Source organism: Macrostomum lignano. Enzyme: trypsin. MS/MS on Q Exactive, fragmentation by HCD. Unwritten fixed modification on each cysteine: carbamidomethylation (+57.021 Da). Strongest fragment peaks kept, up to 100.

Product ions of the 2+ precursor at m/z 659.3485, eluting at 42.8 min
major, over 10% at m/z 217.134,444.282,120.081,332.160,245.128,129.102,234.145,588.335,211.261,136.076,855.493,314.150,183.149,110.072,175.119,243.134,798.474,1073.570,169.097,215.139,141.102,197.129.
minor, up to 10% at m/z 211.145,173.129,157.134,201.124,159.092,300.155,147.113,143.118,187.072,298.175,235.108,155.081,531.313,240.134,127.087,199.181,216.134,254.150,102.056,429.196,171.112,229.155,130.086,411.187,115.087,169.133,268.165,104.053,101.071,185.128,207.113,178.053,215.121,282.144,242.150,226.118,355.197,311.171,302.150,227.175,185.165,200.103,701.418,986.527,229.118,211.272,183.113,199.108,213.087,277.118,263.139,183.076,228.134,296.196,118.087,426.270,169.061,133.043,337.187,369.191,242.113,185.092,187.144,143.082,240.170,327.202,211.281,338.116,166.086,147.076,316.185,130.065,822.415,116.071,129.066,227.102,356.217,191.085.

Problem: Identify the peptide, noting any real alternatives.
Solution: PFSMGPIGSPLSK
Match confidence: 0.99

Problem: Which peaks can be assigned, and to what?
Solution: 147.113 (y1); 234.145 (y2); 444.282 (y4); 531.313 (y5); 588.335 (y6); 701.418 (y7); 798.474 (y8); 855.493 (y9); 986.527 (y10); 1073.570 (y11); 245.128 (b2); 332.160 (b3); 129.102 (y1-H2O); 130.086 (y1-NH3); 216.134 (y2-H2O); 426.270 (y4-H2O); 314.150 (b3-H2O); 217.134 (a2); 127.087 (int(GP-CO)); 143.118 (int(IG-CO)); 155.081 (int(GP)); 171.112 (int(IG)); 173.129 (int(LS-CO)); 183.113 (int(LS-H2O)); 183.149 (int(PI-CO)); 185.092 (int(SP)); 201.124 (int(LS)); 207.113 (int(FS-CO)); 211.145 (int(PI)); 235.108 (int(FS)); 242.113 (int(GSP)); 268.165 (int(GPI)); 298.175 (int(SPL)); 355.197 (int(PIGS)); 104.053 (M immonium); 120.081 (F immonium)

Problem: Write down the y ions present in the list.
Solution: y1, y2, y4, y5, y6, y7, y8, y9, y10 and y11.

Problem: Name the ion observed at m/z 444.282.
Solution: m/z: 444.282 | Ion: y4 | Description: the last 4 residues (PLSK), charge 1+